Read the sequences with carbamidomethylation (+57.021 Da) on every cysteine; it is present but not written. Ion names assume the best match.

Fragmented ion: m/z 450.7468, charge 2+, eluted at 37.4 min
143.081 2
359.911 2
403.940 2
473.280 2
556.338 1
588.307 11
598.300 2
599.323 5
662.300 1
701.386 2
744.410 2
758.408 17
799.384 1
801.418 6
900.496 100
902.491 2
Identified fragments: 473.280 is y4, 588.307 is y5, 701.386 is y6, 758.408 is y7, 143.081 is b2
Call: AAGLDQGIR 99%
Mods: none; Calculated mass: 899.4825 Da; Error: -3.8 ppm; Share of listed intensity explained: 21%; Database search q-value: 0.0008; Source protein: Biosynthetic arginine decarboxylase (speA, A0A5E6ZDB7); Protein positions: 243-251; Observed mass: 899.479 Da; Residues the ladder does not order: Q6-R9

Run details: Species of origin: Pseudomonas fluorescens. Pseudomonas fluorescens isolates from an apple packhouse that inhibit Listeria on solid media were profiled by whole-cell lysate proteomics to compare secretion system proteins, especially the type VI secretion system, among strains. Four strains were analysed. The sample: material: cells; medium: BHI broth; time: 24 h growth; extract: whole-cell lysate, tryptic digest. Proteins were digested with trypsin. Mass spectrometer used: TripleTOF 6600.